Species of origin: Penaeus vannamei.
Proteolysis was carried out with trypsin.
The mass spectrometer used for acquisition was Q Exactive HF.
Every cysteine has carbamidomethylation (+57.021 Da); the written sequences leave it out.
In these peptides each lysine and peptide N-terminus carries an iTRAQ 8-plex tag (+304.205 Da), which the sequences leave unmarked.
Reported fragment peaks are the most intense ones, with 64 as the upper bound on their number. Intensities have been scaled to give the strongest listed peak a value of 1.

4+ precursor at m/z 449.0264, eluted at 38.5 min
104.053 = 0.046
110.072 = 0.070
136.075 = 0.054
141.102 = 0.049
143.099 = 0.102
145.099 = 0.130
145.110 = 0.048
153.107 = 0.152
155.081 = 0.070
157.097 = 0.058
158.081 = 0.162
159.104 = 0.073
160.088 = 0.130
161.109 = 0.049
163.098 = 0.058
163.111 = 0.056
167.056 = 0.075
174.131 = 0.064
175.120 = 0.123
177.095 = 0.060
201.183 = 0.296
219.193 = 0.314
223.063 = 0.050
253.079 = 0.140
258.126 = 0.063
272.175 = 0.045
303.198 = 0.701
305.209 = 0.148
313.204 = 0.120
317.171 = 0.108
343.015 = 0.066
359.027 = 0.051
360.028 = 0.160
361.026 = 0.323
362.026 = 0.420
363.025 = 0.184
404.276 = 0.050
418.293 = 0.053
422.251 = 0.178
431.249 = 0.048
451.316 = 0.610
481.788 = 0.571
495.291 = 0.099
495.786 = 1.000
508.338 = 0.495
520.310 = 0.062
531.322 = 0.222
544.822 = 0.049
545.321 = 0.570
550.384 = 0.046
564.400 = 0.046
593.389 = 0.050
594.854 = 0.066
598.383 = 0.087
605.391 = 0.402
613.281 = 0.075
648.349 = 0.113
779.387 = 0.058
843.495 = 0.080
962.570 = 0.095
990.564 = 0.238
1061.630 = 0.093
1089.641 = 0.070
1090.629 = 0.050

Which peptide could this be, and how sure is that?
#1 DRIPGFVVPGK (99%)

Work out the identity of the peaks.
b6++ 495.786
y3++ 303.198
y1 451.316
b7++ 545.321
y2 508.338
y3 605.391
b6 990.564
b5++ 422.251
cleaved tag 305.209
a6 962.570
a7 1061.630
b5 843.495
PG internal 155.081
b7 1089.641
b8++ 594.854

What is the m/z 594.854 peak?
The identity of the m/z 594.854 peak is b8++: the first 8 residues (DRIPGFVV), charge 2+.

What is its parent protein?
Crustacyanin subunit C (C7M84_019483, A0A3R7LTS1), residues 17 to 27; it is shared, with other genes numbering 6.

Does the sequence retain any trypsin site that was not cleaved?
The peptide has 1, after R2.